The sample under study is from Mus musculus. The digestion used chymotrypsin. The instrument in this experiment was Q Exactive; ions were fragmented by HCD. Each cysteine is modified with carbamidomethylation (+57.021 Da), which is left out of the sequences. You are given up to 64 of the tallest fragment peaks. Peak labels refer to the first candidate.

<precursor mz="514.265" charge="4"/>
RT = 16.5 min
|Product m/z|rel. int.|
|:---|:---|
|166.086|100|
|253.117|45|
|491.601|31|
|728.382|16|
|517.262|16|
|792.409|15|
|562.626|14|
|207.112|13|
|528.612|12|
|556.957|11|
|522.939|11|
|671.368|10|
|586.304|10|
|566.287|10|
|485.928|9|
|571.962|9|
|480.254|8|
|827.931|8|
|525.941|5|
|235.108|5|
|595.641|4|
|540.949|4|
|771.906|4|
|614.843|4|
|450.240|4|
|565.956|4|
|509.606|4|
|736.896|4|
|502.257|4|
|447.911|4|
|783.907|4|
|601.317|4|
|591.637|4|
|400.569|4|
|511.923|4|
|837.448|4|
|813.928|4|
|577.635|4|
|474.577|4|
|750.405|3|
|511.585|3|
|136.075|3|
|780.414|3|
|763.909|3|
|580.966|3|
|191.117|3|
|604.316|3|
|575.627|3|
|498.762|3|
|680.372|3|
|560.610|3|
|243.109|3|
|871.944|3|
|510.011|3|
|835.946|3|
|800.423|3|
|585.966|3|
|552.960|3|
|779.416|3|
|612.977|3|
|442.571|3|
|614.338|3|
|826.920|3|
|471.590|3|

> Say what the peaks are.
| m/z | ion |
|---|---|
| 166.086 | y1 |
| 253.117 | y2 |
| 604.316 | y15 3+ |
| 450.240 | b7 2+ |
| 614.338 | b10 2+ |
| 671.368 | b11 2+ |
| 447.911 | b11 3+ |
| 728.382 | b12 2+ |
| 485.928 | b12 3+ |
| 792.409 | b13 2+ |
| 528.612 | b13 3+ |
| 577.635 | b14 3+ |
| 601.317 | b15 3+ |
| 235.108 | y2-H2O |
| 783.907 | b13-NH3 2+ |
| 510.011 | p-NH3 4+ |
| 243.109 | int NQ |

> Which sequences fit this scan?
SREREQIKSLNNQFASF
Estimated confidence: near certain, 99%

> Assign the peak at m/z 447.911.
The peak at m/z 447.911 belongs to b11 3+, i.e. the first 11 residues (SREREQIKSLN), charge 3+.

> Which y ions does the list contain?
y1, y2 and y15.

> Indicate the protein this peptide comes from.
Keratin, type II cytoskeletal 1 (KRT1, P04264, Homo sapiens), residues 178 to 194.